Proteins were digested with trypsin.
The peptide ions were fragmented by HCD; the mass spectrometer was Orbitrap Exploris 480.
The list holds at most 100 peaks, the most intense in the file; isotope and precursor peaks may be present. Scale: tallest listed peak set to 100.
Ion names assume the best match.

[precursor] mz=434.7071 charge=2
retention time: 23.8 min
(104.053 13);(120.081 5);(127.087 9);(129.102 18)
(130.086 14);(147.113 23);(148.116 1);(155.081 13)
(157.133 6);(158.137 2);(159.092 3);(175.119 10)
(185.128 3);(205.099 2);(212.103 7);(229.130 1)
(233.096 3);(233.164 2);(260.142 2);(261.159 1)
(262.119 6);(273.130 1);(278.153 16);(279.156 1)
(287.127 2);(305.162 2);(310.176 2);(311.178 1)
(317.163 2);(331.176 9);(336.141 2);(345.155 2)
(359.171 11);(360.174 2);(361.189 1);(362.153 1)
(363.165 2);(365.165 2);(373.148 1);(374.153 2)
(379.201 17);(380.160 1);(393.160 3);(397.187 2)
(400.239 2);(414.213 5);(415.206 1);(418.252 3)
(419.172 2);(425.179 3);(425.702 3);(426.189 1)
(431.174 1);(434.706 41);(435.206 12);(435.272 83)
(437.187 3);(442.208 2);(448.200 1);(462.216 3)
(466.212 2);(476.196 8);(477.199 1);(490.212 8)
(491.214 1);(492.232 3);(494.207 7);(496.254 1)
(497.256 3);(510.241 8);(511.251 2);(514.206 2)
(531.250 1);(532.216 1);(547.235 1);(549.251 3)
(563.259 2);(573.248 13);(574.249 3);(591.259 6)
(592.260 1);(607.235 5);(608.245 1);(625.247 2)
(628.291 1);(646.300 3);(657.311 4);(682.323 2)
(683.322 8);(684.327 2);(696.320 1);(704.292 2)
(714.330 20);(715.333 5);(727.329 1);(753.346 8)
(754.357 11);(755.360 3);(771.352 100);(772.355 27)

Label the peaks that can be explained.
m/z 104.053: imm M
m/z 120.081: imm F
m/z 127.087: a2
m/z 129.102: y1-18
m/z 130.086: y1-17
m/z 147.113: y1
m/z 148.116: y1+i
m/z 155.081: b2
m/z 205.099: int. GF
m/z 212.103: b3
m/z 233.096: int. MT
m/z 260.142: y2-18
m/z 262.119: int. GGF
m/z 278.153: y2
m/z 279.156: y2+i
m/z 331.176: a4
m/z 359.171: b4
m/z 360.174: b4+i
m/z 361.189: y3-18
m/z 362.153: int. FMT-18
m/z 379.201: y3
m/z 380.160: int. FMT
m/z 393.160: int. GGFM
m/z 425.702: precursor-18^2
m/z 426.189: precursor-17^2
m/z 434.706: precursor^2
m/z 435.206: precursor^2+i
m/z 437.187: int. GFMT
m/z 462.216: a5
m/z 490.212: b5
m/z 491.214: b5+i
m/z 492.232: y4-18
m/z 510.241: y4
m/z 573.248: b6-18
m/z 574.249: b6-18+i
m/z 591.259: b6
m/z 592.260: b6+i
m/z 657.311: y5
m/z 696.320: y6-18
m/z 704.292: b7-18
m/z 714.330: y6
m/z 715.333: y6+i
m/z 753.346: y7-18
m/z 771.352: y7
m/z 772.355: y7+i

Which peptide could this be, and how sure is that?
PGGFMTMK
Confidence in the match: 0.99

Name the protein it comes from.
Bifunctional purine biosynthesis protein PurH (purH, B2URE6), residues 367 to 374.

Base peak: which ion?
The annotation at m/z 771.352 is y7, which stands for the last 7 residues (GGFMTMK), charge 1+.

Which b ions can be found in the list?
b2, b3, b4, b5 and b6.

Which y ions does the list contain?
y1, y2, y3, y4, y5, y6 and y7.